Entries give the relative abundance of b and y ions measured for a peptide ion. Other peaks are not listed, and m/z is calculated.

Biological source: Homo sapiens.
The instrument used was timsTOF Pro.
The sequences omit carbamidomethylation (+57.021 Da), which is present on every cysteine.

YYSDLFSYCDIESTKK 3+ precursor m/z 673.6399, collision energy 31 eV
327.134 321 b2
410.724 296 y7 2+
414.166 318 b3
463.287 460 y4
490.740 400 y8 2+
529.193 400 b4
572.271 257 y9 2+
592.330 457 y5
615.787 706 y10 2+
689.321 325 y11 2+
705.414 432 y6
745.863 268 y12 2+
789.345 185 b6
803.377 218 y13 2+
820.441 157 y7
846.893 999 y14 2+
876.377 185 b7
928.425 225 y15 2+
980.472 232 y8
1143.535 225 y9
1230.567 132 y10
1605.746 171 y13

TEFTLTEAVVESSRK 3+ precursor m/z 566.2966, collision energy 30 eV
231.098 158 b2
353.198 497 y6 2+
378.166 484 b3
390.246 208 y3
438.251 420 y8 2+
477.278 321 y4
553.296 687 y10 2+
592.298 298 b5
606.321 972 y5
609.838 592 y11 2+
660.362 389 y12 2+
705.389 999 y6
733.896 579 y13 2+
798.417 470 y14 2+
804.457 579 y7
822.388 307 b7
875.495 339 y8
893.425 235 b8
992.494 307 b9
1004.537 50 y9
1105.585 475 y10
1218.669 217 y11

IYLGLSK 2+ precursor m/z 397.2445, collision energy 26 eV
234.145 585 y2
277.155 528 b2
347.229 706 y3
404.250 999 y4
447.260 557 b4
517.334 820 y5
680.398 671 y6

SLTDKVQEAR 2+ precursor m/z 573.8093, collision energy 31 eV
246.156 527 y2
302.171 999 b3
375.199 793 y3
417.198 545 b4
503.257 557 y4
545.293 375 b5
602.326 575 y5
644.361 139 b6
730.421 424 y6
845.448 54 y7
901.463 230 b8
946.495 115 y8

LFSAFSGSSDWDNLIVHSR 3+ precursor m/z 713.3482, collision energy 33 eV
261.160 336 b2
262.151 435 y2
348.192 435 b3
399.210 999 y3
419.229 487 b4
498.278 466 y4
566.297 274 b5
611.362 310 y5
627.815 414 y10 2+
671.331 388 y11 2+
714.847 424 y12 2+
724.446 357 y6
743.358 186 y13 2+
786.874 456 y14 2+
838.489 440 y7
860.408 388 y15 2+
895.926 321 y16 2+
939.442 709 y17 2+
953.516 362 y8
1012.977 373 y18 2+
1254.623 331 y10
1341.655 109 y11

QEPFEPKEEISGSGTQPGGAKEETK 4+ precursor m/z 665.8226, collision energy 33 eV
248.160 758 y2
458.740 999 y9 2+
601.804 794 y12 2+
631.272 500 b5
634.341 580 y5
657.814 874 b11 2+
673.831 874 y14 2+
686.325 294 b12 2+
705.378 455 y6
717.347 972 y15 2+
762.399 642 y7
773.889 990 y16 2+
819.421 535 y8
838.410 98 y17 2+
872.905 598 b16 2+
902.932 714 y18 2+
916.473 731 y9
1015.505 482 y20 2+
1044.532 170 y10

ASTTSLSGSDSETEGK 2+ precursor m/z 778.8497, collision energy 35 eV
434.225 771 y4
448.204 790 b5
561.288 999 b6
648.320 837 b7
650.299 200 y6
765.326 666 y7
909.380 504 y9
996.412 457 y10
1109.496 209 y11
1196.528 714 y12

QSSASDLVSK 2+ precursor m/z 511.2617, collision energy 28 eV
234.145 500 y2
333.213 519 y3
446.297 999 y4
561.324 588 y5
648.356 598 y6
719.393 754 y7
806.425 666 y8
893.457 519 y9

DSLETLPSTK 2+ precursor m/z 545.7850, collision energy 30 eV
248.160 999 y2
316.150 761 b3
432.245 107 y4
646.377 523 y6
775.420 619 y7

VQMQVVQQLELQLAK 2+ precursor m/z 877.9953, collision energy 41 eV
218.150 458 y2
228.134 289 b2
331.234 325 y3
359.175 435 b3
459.293 316 y4
487.233 591 b4
572.377 555 y5
586.302 999 b5
685.370 440 b6
701.419 358 y6
813.429 128 b7
814.503 568 y7
941.487 289 b8
942.562 170 y8
1054.571 192 b9
1070.620 532 y9
1169.689 270 y10
1183.614 257 b10
1268.757 257 y11
1396.816 110 y12
1527.856 41 y13